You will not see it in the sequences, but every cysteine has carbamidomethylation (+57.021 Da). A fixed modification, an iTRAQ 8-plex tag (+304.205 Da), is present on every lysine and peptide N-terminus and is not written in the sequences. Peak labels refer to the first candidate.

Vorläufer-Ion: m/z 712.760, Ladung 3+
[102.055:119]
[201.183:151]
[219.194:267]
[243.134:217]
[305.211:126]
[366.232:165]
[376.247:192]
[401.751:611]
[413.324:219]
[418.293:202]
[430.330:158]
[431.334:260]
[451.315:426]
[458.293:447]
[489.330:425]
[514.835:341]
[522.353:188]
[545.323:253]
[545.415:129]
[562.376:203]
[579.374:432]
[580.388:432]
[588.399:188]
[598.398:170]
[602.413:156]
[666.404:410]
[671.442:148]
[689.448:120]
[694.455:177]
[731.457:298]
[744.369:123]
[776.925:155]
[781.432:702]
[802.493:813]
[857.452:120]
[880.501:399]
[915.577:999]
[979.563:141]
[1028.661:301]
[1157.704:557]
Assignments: {"451.315": "y1 +K", "522.353": "y2 +A", "579.374": "y3 +G", "666.404": "y4 +S", "781.432": "y5 +D", "880.501": "y6 +V", "979.563": "y7 +V", "418.293": "b1 +L", "489.330": "b2 +A", "602.413": "b3 +I", "731.457": "b4 +Q(+0.98)", "802.493": "b5 +A", "915.577": "b6 +L", "1028.661": "b7 +L", "1157.704": "b8 +E", "243.134": "int(IQ(+0.98))", "102.055": "imm. E", "305.211": "intact tag"}
Proposed peptide: LAIQ(+0.98)ALLEVVDSGAK, probability 99%
Mods: deamidation on Q4; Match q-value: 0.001; Organism: Phaeodactylum tricornutum; Measured neutral mass: 2135.258 Da; Order taken from the database: none

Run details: Sample organism: Phaeodactylum tricornutum. Peptides were generated by digestion with trypsin. Instrument | LTQ Orbitrap Velos.